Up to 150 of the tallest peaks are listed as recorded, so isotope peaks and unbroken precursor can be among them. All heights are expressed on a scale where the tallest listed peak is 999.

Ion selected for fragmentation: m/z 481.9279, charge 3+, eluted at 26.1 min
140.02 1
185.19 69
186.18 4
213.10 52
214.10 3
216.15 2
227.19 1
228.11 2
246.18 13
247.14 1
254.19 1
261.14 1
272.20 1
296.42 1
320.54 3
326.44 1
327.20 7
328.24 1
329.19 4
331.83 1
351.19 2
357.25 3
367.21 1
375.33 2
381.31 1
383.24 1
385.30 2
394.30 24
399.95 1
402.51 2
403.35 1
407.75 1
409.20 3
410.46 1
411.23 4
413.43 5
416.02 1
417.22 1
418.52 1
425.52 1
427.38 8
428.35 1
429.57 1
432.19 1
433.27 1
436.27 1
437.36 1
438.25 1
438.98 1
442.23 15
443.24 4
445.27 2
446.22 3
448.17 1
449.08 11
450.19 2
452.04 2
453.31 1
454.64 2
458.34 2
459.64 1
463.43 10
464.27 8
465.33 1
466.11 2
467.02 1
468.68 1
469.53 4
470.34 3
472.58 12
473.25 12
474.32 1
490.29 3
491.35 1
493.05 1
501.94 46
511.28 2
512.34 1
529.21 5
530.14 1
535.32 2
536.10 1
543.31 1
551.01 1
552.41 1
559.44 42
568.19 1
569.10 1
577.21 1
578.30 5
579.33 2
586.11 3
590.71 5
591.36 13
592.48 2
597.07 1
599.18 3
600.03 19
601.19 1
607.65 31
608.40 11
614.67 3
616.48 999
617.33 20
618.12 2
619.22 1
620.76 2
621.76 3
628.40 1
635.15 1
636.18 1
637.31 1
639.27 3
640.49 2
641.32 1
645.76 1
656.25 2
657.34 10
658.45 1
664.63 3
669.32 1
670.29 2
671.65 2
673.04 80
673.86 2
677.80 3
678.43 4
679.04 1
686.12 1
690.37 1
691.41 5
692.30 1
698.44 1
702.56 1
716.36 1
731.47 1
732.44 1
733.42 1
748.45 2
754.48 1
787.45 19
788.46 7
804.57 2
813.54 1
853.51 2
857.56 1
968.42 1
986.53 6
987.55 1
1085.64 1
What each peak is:
394.30,y7(2+)
501.94,y9(2+)
559.44,y10(2+)
616.48,y11(2+)
673.04,y12(2+)
213.10,b2
185.19,a2
Likeliest peptide: VINDSKPVTDEVK - almost certain
Chemical formula: C62H106N16O23; Monoisotopic mass: 1442.7617 Da; Mass error: +0.1 ppm; Bonds covered: 5 of 12; From protein: Transcriptional regulator, LacI family (ccpA, Q18AR8); Protein positions: 24-36; Species: Clostridioides difficile; Order not fixed by the main ion series: S5-K6, P7-K13

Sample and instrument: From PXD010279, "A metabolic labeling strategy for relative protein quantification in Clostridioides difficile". Sample organism: Clostridioides difficile 630. Sample details: strain: 630Δerm; material: cells; extract: cytosolic protein fraction; medium: brain heart infusion (BHI) complex medium; time: late exponential phase; internal standard: 15N-labelled cells grown on 15N-CDCM. Digestion protease: trypsin. Measured on LTQ Orbitrap Velos (CID). Expect fragment mass errors of up to 0.5 m/z.